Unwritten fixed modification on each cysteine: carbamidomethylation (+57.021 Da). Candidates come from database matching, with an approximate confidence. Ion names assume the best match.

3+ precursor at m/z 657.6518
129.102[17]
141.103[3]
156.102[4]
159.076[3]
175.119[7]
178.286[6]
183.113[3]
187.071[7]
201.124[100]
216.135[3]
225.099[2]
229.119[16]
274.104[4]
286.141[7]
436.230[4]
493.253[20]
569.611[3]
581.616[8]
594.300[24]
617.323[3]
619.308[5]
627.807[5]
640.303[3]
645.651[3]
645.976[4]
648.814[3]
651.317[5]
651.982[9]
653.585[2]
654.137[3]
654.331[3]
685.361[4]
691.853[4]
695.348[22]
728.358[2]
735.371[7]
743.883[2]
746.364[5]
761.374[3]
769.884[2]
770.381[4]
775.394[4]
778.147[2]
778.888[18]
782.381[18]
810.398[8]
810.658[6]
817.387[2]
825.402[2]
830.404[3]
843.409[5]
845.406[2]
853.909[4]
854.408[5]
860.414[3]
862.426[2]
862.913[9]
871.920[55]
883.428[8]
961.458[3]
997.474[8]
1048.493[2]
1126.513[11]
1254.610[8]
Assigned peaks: y1 +R = 175.12, y4 +GFG = 436.23, y5 +G = 493.25, y6 +T = 594.30, y7 +T = 695.35, y8 +S = 782.38, y9 +T = 883.43, y10 +N = 997.47, y11 +E = 1126.51, y12 +K = 1254.61, y12++ = 627.81, y13++ +K = 691.85, y14++ +S = 735.37, y15++ +S = 778.89, y16++ +E = 843.41, y17++ +G = 871.92, y17+++ = 581.62, y18+++ +I = 619.31, b2 +DI = 229.12, b3 +G = 286.14, y15-H2O++ = 769.88, y15-NH3++ = 770.38, y17-H2O++ = 862.91, a2 = 201.12, prec-NH3+++ = 651.98, int TG = 159.08, int GE = 187.07, int SK = 216.14, int GES = 274.10
Peptide call: DIGESSKKENTSTTGGFGR
Posterior probability: 99%
Molecular formula: C80H131N25O33
Mass error: -0.3 ppm
Cleavages seen: 16 of 18
Source protein: ATP-dependent RNA helicase DDX4 (Ddx4, Q61496)
Protein's organism: Mus musculus

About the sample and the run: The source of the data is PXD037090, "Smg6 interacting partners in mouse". The sample analysed here came from Mus musculus. The sample: material: chromatoid body from testis; genotype: control (Smg6 floxed, Ngn3-Cre negative); extract: DDX4 immunoprecipitation (chromatoid body isolation). Digest: trypsin. Fragmentation: HCD; instrument: LTQ Orbitrap Elite.